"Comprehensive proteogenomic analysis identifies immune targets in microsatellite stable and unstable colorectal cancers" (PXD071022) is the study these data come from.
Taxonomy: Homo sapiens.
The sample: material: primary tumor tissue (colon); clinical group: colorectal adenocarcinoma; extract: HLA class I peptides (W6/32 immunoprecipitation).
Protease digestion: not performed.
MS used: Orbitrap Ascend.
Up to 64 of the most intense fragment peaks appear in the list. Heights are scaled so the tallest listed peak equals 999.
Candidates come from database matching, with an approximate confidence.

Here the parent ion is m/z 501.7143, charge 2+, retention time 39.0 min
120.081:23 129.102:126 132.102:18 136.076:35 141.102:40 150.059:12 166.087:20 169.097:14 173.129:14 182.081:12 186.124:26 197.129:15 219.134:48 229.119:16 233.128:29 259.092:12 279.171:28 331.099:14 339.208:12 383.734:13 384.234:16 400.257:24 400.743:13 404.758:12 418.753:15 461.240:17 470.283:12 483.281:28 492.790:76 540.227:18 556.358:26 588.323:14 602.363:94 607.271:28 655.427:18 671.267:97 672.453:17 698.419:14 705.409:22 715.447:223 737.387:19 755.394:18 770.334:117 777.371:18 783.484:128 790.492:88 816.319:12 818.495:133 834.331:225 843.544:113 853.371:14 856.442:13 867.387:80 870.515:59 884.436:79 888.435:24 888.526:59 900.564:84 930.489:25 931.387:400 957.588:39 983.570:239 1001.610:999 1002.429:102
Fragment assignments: imm(Y) at 136.076, a2 at 141.102, y1 at 150.059, b2 at 169.097, y4 at 540.227, y5-64 at 607.271, y5 at 671.267, y6-64 at 770.334, y6-18 at 816.319, y6 at 834.331, b7 at 853.371, y7-64 at 867.387, y7 at 931.387
First choice: APYMRSM(+15.99)M
Certainty: probable
Elemental formula: C41H67N11O12S3
Calculated monoisotopic mass: 1001.4133 Da
Precursor mass error: +0.8 ppm
Explained intensity: 25%
Backbone bonds with an ion: 5 of 7
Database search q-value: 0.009
Neutral mass: 1001.414 Da
Order not shown by the fragments: R5-M7
Further peaks fit a co-eluting peptide: TGKIRVQSL (2+), giving y1 at 132.102, y2 at 219.134, b4 at 400.257, b5 at 556.358, y5 at 602.363, b6 at 655.427, y6 at 715.447, b7 at 783.484, y7 at 843.544, b8 at 870.515, y8 at 900.564